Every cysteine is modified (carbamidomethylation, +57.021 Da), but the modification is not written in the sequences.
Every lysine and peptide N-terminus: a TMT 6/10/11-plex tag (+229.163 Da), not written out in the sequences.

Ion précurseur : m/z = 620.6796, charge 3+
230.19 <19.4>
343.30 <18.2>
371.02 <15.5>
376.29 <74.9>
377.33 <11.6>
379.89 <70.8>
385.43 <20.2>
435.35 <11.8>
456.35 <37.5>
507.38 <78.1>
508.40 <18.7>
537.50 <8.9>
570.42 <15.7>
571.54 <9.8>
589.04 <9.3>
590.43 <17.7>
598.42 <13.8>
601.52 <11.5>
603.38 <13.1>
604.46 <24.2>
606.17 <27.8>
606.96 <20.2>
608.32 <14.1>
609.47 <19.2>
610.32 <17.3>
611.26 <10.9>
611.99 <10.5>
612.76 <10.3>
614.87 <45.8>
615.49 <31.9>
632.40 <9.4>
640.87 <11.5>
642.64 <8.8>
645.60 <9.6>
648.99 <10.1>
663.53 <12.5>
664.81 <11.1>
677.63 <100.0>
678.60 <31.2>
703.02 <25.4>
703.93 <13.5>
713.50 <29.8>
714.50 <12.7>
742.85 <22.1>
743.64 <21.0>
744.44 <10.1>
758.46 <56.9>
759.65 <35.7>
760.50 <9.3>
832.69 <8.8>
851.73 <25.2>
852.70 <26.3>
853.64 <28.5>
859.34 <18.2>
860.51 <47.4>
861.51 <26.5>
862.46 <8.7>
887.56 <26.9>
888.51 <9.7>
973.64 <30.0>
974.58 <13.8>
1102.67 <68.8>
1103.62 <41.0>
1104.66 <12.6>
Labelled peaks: 376.29 = y(1) +K; 507.38 = y(2) +M; 758.46 = y(4) +HN; 379.89 = y(4)++; 887.56 = y(5) +E; 703.02 = y(9)++; 343.30 = b(1) +L; 456.35 = b(2) +L; 713.50 = b(4) +PC; 860.51 = b(5) +F; 973.64 = b(6) +L; 1102.67 = b(7) +E; 677.63 = b(9)++ +HN; 742.85 = b(10)++ +M; 603.38 = y(3)-H2O; 614.87 = precursor-H2O+++; 377.33 = y(1) isotope; 508.40 = y(2) isotope; 714.50 = b(4) isotope; 861.51 = b(5) isotope; 888.51 = y(5) isotope; 974.58 = b(6) isotope; 1103.62 = b(7) isotope
Candidate sequences: {"LLPCFLEHNMK": "firm"}
Modified residues: only the fixed ones
Mass error: -1.8 ppm
Intensity explained: 57%
From protein: Interleukin-4 receptor subunit alpha (IL4R, P24394)
Location: 309-319
Organism: Homo sapiens
Measured neutral mass: 1859.017 Da

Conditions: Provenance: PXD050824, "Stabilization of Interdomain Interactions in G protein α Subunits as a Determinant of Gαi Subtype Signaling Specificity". The sample was taken from Homo sapiens. Cleavage enzyme: trypsin. Mass spectrometer: Orbitrap Fusion. Fragmentation method: CID. Fragment masses are of low resolution, good to about 0.5 m/z.